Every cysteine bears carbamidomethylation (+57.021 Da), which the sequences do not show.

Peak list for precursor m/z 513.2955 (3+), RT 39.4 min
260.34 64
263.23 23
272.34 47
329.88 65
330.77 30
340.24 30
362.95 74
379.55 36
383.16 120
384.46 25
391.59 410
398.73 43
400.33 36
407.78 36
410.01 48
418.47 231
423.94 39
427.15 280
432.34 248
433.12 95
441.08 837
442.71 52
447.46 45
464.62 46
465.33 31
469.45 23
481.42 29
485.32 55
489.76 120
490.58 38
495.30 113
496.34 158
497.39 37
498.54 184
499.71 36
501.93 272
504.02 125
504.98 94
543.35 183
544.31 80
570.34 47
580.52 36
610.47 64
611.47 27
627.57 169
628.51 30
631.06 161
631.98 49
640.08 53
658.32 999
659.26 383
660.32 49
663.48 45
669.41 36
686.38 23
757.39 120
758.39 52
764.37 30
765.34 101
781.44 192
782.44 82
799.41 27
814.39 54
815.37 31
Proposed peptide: RLLLNNGVDPADLK
Confidence: 99%
Formula: C67H116N20O21
Theoretical neutral mass: 1536.8624 Da
Precursor mass error: +1.5 ppm
Backbone bonds with an ion: 6 of 13
Protein match: Pyruvate dehydrogenase E1 component subunit alpha (CHLRE_07g337650v5, A0A2K3DKC3)
Residues: 323-336
Protein's organism: Chlamydomonas reinhardtii
Measured neutral mass: 1536.865 Da
Order not fixed by the main ion series: R1-L4, P10-K14
Annotation: [(391.59, "b7^2"), (407.78, "y8^2"), (441.08, "b8^2"), (489.76, "b9-NH3^2 or b9-H2O^2"), (496.34, "b4"), (497.39, "b4 isotope"), (498.54, "b9^2"), (543.35, "y5"), (544.31, "y5 isotope"), (610.47, "b5"), (611.47, "b5 isotope"), (631.06, "b12-H2O^2"), (658.32, "y6"), (659.26, "y6 isotope"), (757.39, "y7"), (758.39, "y7 isotope"), (781.44, "b7"), (782.44, "b7 isotope"), (814.39, "y8"), (815.37, "y8 isotope")]

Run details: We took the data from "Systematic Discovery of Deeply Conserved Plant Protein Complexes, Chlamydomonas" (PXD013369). Organism of origin: Chlamydomonas reinhardtii. Co-fractionation mass spectrometry (CF-MS) of Chlamydomonas reinhardtii native protein extracts, used to find conserved plant protein complexes. Whole-organism extract of strain UTEX 90 was separated by size exclusion and by ion exchange chromatography. An attempted nuclear extract of the cell-wall-less strain UTEX 2337 was separated by size exclusion. Each fraction was analysed by LC-MS/MS. Experimental condition: run type: fraction series; material: whole cells; fraction: 50. Digestion of the proteins employed trypsin. Spectra were acquired by CID fragmentation. Expect fragment mass errors of up to 0.5 m/z.